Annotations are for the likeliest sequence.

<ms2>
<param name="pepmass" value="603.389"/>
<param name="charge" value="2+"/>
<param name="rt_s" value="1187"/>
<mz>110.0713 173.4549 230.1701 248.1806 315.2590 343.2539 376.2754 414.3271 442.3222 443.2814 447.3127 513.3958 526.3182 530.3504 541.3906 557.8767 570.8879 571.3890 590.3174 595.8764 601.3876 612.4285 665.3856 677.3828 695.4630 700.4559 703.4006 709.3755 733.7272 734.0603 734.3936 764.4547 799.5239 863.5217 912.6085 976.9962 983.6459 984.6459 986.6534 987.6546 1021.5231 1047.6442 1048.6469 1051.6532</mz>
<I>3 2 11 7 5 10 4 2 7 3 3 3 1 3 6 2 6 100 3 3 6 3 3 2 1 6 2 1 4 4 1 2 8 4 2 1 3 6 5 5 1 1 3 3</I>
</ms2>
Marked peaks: [(571.3890, "prec-CH4SO^2"), (230.1701, "whole tag"), (343.2539, "b1"), (799.5239, "y6-CH4SO"), (442.3222, "b2"), (541.3906, "b3"), (601.3876, "y4-CH4SO"), (700.4559, "y5-CH4SO"), (315.2590, "a1"), (863.5217, "y6"), (376.2754, "y1"), (513.3958, "a3"), (612.4285, "b4"), (447.3127, "y2"), (665.3856, "y4"), (530.3504, "y3-CH4SO"), (764.4547, "y5"), (414.3271, "a2"), (695.4630, "b5-CH4SO")]
Sequences that fit:
1. [+229.1629]-IVVAM[+15.9949]AK[+229.1629] 99%
Elemental formula: C49[13C]8H102N10[15N]2O13S
Backbone bonds with an ion: 6 of 6
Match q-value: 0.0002
Organism: Homo sapiens
Observed mass: 1204.763 Da
Stretches of unproven order: none

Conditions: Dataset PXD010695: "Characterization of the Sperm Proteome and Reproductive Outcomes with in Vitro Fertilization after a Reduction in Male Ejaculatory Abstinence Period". The sample is from Homo sapiens. Conditions of this sample: material: sperm from semen; clinical group: normal. enzyme=trypsin. Instrument used: Orbitrap Fusion. Fragmentation used: HCD.